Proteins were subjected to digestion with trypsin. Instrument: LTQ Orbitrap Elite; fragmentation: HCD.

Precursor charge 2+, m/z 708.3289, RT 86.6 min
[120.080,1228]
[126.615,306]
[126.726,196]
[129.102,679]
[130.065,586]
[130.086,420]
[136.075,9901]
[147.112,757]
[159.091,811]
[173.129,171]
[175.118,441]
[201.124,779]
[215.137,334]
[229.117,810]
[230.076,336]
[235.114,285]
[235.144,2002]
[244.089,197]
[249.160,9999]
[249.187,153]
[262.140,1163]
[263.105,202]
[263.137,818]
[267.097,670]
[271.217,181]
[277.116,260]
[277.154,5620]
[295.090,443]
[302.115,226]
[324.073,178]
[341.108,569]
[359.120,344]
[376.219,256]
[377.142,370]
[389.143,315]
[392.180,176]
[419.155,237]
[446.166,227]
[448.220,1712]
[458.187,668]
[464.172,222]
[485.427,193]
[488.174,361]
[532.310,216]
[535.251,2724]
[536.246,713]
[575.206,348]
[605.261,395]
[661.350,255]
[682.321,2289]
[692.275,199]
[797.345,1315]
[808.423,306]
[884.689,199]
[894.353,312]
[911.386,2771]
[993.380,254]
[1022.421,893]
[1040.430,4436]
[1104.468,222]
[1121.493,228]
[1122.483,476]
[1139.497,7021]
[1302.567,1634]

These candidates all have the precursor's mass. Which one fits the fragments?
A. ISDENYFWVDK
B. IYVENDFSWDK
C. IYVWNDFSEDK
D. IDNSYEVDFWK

B
How many b and y ions match? 4 for A, 12 for B, 7 for C and 3 for D.

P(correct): 0.99
Matched peaks:
mz,ion
120.080,immonium F
129.102,y1-18
130.086,y1-17
136.075,immonium Y
147.112,y1
159.091,immonium W
201.124,int. VE-28
229.117,int. VE
230.076,int. ND
235.144,int. YV-28
249.160,a2
262.140,y2
263.137,int. YV
277.154,b2
302.115,int. WD
341.108,int. END-18
359.120,int. END
376.219,b3
389.143,int. SWD
392.180,int. YVE
448.220,y3
458.187,int. VEND
535.251,y4
682.321,y5
797.345,y6
894.353,y7-17
911.386,y7
1022.421,y8-18
1040.430,y8
1121.493,y9-18
1122.483,y9-17
1139.497,y9
1302.567,y10